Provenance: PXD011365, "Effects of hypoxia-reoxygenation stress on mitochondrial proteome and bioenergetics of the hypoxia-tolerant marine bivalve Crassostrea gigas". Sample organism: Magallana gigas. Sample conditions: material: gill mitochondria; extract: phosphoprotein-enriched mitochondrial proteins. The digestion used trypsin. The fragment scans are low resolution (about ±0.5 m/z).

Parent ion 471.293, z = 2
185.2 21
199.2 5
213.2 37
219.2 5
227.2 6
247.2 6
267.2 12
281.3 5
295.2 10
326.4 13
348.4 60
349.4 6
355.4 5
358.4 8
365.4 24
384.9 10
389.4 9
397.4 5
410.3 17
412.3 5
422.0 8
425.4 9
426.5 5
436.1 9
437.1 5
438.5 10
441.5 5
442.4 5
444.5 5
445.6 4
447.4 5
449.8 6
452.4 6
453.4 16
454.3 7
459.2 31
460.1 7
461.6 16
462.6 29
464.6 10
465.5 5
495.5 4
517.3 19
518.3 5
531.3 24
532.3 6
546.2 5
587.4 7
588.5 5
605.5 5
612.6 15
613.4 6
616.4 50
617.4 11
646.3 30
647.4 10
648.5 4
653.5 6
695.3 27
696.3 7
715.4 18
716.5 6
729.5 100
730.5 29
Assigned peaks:
y(3) +NQK 389.4
y(4) +Q 517.3
y(5) +V 616.4
y(6) +I 729.5
y(6)++ 365.4
b(2) +VL 213.2
b(3) +I 326.4
b(4) +V 425.4
a(2) 185.2
p-H2O++ 462.6
y(4) M+1 518.3
y(5) M+1 617.4
y(6) M+1 730.5
Assignment: VLIVQNQK, 98%
Formula: C42H76N12O12
Explained intensity: 41%
Backbone bonds with an ion: 4 of 7
Organism: Magallana gigas
Precursor neutral mass: 940.571 Da